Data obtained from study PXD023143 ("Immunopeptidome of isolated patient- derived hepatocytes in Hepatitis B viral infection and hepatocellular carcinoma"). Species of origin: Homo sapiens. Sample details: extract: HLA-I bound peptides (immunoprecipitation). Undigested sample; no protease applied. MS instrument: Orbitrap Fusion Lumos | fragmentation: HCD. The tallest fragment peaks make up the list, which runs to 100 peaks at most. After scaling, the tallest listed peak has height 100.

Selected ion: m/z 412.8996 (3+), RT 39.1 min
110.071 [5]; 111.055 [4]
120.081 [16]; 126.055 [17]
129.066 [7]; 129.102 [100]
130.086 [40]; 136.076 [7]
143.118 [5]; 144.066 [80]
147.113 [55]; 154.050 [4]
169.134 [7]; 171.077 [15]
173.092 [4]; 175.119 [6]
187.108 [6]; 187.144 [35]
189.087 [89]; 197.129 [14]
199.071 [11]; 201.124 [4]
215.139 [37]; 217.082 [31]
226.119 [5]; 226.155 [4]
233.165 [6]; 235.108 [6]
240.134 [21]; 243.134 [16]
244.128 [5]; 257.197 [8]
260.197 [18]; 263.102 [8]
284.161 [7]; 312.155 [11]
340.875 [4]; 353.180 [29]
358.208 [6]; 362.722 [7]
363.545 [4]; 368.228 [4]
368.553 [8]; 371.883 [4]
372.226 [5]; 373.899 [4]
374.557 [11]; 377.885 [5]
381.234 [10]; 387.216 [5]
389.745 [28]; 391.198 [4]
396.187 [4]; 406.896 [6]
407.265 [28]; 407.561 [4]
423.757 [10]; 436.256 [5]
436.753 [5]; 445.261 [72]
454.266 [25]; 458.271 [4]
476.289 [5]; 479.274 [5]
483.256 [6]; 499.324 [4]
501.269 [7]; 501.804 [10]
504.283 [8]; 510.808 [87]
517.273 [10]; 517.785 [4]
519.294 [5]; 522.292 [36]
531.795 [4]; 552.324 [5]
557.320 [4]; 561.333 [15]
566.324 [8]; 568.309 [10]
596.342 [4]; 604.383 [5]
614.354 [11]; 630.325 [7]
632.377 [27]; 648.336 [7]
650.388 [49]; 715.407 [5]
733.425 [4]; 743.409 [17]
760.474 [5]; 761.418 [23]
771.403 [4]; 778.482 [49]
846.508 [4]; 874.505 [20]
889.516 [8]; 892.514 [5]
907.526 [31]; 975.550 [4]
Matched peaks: y1 +K = 147.113 | y2 +L = 260.197 | y3 +F = 407.265 | y4 +D = 522.292 | y5 +K = 650.388 | y6 +K = 778.482 | y6++ = 389.745 | y7 +E = 907.526 | y7++ = 454.266 | y8++ +L = 510.808 | y8+++ = 340.875 | y9++ +T = 561.333 | y9+++ = 374.557 | b2 +DT = 217.082 | y1-H2O = 129.102 | y1-NH3 = 130.086 | y4-H2O = 504.283 | y5-H2O = 632.377 | y6-H2O = 760.474 | y6-NH3++ = 381.234 | y7-H2O = 889.516 | y7-H2O++ = 445.261 | y8-H2O++ = 501.804 | y9-H2O++ = 552.324 | b2-H2O = 199.071 | b3-H2O = 312.155 | a2 = 189.087 | parent-H2O+++ = 406.896 | int TL-CO = 187.144 | int TL-H2O = 197.129 | int TL = 215.139 | int DF-CO = 235.108 | int LE = 243.134 | int KD = 244.128 | int KK = 257.197 | int DF = 263.102 | int KKD = 372.226 | int KDF = 391.198 | int LEKK = 499.324 | int EKKD = 501.269 | int KKDF = 519.294 | immonium F = 120.081
Ranked matches:
1. DTLEKKDFLK, confident
Modifications: none; Elemental formula: C56H93N13O18; Calculated mass: 1235.6762 Da; Precursor error: +0.7 ppm; Matched intensity: 68%; Bond coverage: 9 of 9; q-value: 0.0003